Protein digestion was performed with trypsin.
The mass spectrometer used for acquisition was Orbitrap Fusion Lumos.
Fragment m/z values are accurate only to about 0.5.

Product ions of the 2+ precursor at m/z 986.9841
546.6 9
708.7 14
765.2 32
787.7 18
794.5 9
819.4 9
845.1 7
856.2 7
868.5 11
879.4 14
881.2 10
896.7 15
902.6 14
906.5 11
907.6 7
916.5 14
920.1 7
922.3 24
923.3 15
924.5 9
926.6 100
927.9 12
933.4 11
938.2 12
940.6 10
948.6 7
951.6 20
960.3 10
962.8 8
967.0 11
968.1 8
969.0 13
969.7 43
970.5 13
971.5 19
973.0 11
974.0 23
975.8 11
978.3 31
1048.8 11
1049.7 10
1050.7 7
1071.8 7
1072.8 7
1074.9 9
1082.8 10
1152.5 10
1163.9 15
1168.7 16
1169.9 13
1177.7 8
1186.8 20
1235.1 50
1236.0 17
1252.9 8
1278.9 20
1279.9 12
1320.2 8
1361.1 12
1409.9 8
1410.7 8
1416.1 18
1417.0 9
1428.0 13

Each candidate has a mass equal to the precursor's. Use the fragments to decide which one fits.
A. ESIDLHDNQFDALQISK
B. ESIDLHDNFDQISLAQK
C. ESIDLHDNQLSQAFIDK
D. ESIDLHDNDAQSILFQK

B

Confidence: 0.99
Peak annotations: y5 546.6; y7 +QI 787.7; y8 +D 902.6; y10 +NF 1163.9; y11 +D 1278.9; y12++ +H 708.7; y13++ +L 765.2; y15++ +ID 879.4; b9 1071.8; b10 +D 1186.8; b12 +QI 1428.0; b10-H2O 1168.7; b12-H2O 1409.9; precursor-H2O++ 978.3; y11 isotope 1279.9; b12-H2O isotope 1410.7